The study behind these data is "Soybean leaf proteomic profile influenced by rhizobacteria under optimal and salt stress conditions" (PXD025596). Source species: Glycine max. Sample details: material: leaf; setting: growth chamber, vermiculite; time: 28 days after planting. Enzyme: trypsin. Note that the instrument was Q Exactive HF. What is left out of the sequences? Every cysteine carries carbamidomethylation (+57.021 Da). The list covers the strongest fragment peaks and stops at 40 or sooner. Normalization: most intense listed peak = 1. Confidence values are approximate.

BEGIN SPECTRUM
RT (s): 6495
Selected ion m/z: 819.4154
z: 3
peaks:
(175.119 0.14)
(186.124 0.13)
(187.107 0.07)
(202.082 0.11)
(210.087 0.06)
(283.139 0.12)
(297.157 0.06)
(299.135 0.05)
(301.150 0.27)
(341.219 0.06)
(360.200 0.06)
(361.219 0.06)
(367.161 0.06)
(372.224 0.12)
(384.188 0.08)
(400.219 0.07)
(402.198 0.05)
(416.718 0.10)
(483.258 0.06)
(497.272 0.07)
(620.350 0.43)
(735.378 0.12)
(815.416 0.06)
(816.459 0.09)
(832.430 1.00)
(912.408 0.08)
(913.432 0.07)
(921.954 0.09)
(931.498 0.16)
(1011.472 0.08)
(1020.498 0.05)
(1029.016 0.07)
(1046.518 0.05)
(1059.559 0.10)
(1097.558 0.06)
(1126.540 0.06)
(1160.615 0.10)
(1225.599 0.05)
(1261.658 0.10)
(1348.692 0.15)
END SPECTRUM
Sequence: VSNVTIWGNHSTTQVPDFLNAR
Estimated confidence: 99%
Modified residues: none
Chemical formula: C108H166N32O34
Calculated mass: 2455.2244 Da
Explained intensity: 76%
Measured neutral mass: 2455.224 Da
Stretches of unproven order: V1-S2, T5-I6, W7-H10, F18-L19, N20-A21
Peaks accounted for: 175.119 = y1, 187.107 = b2, 202.082 = SN internal, 283.139 = b3-H2O, 301.150 = b3, 360.200 = y3, 372.224 = a4, 400.219 = b4, 402.198 = SNVT internal, 416.718 = y7^2, 483.258 = b5-H2O, 620.350 = y5, 735.378 = y6, 832.430 = y7, 913.432 = y16-NH3^2, 921.954 = y16^2, 931.498 = y8, 1020.498 = y18-NH3^2, 1029.016 = y18^2, 1059.559 = y9, 1160.615 = y10, 1261.658 = y11, 1348.692 = y12